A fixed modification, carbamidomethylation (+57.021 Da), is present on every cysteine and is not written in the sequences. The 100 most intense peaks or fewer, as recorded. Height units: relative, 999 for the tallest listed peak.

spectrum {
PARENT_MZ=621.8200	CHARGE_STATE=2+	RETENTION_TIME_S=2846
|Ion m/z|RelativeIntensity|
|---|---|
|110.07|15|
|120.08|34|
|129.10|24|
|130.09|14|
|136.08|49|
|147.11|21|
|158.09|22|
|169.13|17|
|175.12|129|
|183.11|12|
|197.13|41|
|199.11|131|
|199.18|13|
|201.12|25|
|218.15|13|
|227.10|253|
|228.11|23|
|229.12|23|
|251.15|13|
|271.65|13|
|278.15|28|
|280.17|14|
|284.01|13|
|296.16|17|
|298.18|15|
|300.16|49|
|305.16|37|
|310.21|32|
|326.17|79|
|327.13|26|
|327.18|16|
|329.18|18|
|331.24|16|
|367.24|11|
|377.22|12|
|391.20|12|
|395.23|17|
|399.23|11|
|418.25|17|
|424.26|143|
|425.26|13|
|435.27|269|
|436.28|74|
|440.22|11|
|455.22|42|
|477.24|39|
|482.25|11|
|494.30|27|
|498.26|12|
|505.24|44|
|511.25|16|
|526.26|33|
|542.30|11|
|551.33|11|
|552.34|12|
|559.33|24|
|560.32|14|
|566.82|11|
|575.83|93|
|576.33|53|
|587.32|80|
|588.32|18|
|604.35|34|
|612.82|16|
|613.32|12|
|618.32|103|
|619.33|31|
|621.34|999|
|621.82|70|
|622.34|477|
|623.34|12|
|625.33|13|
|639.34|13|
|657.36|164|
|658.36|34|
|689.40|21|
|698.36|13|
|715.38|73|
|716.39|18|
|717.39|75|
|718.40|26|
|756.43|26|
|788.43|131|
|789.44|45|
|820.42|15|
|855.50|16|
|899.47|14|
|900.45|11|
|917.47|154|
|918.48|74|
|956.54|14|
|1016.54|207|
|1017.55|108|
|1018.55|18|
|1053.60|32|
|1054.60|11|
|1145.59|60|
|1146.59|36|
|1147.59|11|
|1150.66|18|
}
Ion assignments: 175.12 is y1 +R, 391.20 is y3 +TD, 505.24 is y4 +N, 618.32 is y5 +L, 717.39 is y6 +V, 788.43 is y7 +A, 917.47 is y8 +E, 1016.54 is y9 +V, 1145.59 is y10 +E, 227.10 is b2 +PE, 326.17 is b3 +V, 455.22 is b4 +E, 526.26 is b5 +A, 625.33 is b6 +V, 158.09 is y1-17, 899.47 is y8-18, 900.45 is y8-17, 199.11 is a2, 298.18 is a3, 498.26 is a5, 612.82 is precursor-18(2+), 621.82 is precursor(2+), 201.12 is int. EV-28, 229.12 is int. EV, 300.16 is int. VEA, 329.18 is int. LNT, 399.23 is int. VEAV, 228.11 is b2 13C, 327.18 is b3 13C, 613.32 is precursor-18(2+) 13C, 619.33 is y5 13C, 718.40 is y6 13C, 789.44 is y7 13C, 918.48 is y8 13C, 1017.55 is y9 13C, 1018.55 is y9 13C2, 1146.59 is y10 13C, 1147.59 is y10 13C2
Possible identities: {"PEVEAVLNTDR": 0.90}
Intensity explained: 38% | Cleavages seen: 9 of 10 | Protein match: Short transient receptor potential channel 4-associated protein (TRPC4AP, Q8TEL6) | Protein positions: 494-504 | Species: Homo sapiens | Precursor neutral mass: 1241.625 Da | Stretches of unproven order: T9-D10

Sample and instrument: Sample from Homo sapiens. The method of fragmentation was HCD.